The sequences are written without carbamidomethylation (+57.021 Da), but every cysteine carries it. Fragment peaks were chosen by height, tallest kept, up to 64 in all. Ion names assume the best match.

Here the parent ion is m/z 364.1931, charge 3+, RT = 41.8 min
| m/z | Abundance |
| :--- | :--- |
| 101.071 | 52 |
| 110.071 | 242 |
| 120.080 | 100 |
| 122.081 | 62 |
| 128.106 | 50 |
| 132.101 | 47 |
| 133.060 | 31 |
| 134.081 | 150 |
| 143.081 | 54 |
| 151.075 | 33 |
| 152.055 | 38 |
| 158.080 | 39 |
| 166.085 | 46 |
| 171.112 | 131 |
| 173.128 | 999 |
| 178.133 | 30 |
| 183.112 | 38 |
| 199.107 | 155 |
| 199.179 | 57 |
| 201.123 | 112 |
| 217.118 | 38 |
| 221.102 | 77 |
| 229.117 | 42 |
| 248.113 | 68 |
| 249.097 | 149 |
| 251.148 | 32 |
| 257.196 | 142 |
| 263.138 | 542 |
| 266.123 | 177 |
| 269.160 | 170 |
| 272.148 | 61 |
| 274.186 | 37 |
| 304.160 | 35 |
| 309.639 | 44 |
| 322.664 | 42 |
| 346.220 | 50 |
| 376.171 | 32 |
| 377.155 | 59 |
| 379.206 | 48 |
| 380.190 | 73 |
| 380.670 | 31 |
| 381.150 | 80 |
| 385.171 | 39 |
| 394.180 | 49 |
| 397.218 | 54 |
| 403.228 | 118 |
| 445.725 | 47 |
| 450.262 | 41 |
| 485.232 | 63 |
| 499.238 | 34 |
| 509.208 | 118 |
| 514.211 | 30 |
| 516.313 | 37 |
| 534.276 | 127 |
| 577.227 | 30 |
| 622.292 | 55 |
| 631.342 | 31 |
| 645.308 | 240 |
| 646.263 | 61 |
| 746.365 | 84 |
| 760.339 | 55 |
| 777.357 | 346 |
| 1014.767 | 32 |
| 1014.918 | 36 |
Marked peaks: 132.101 y1 +L, 269.160 y2 +H, 397.218 y3 +Q, 534.276 y4 +H, 777.357 y6 +DQ, 445.725 y7 2+ +L, 201.123 b2 +SL, 251.148 y2-H2O, 379.206 y3-H2O, 380.190 y3-NH3, 645.308 y5-NH3, 760.339 y6-NH3, 380.670 y6-NH3 2+, 183.112 b2-H2O, 173.128 a2, 229.117 int(LD), 266.123 int(QH), 381.150 int(DQH), 394.180 int(QHQ), 509.208 int(DQHQ), 101.071 imm(Q), 110.071 imm(H)
Peptide: SLLDQHQHL
Conf.: 0.99
PTMs: none
Formula: C47H75N15O15
Precursor error: +0.7 ppm
Matched intensity: 51%
Bonds covered: 6 of 8
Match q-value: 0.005
From protein: Probable ATP-dependent RNA helicase DDX41 (DDX41, Q9UJV9)
Position in protein: 86-94
Observed mass: 1089.557 Da
Stretches of unproven order: S1-L2, D4-Q5

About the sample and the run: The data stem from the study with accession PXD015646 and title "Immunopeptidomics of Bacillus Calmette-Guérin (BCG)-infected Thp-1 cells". Sample details: organism: Homo sapiens infected with Mycobacterium bovis BCG; strain: THP-1; material: macrophage-like cells (PMA-differentiated); treatment: infection with BCG-GFP; extract: HLA class I-bound peptides (W6/32 immunoprecipitation); fraction: pooled even HPLC fractions. Take into account that no protease digestion was applied to these peptides. The peptides were measured on Orbitrap Fusion Lumos.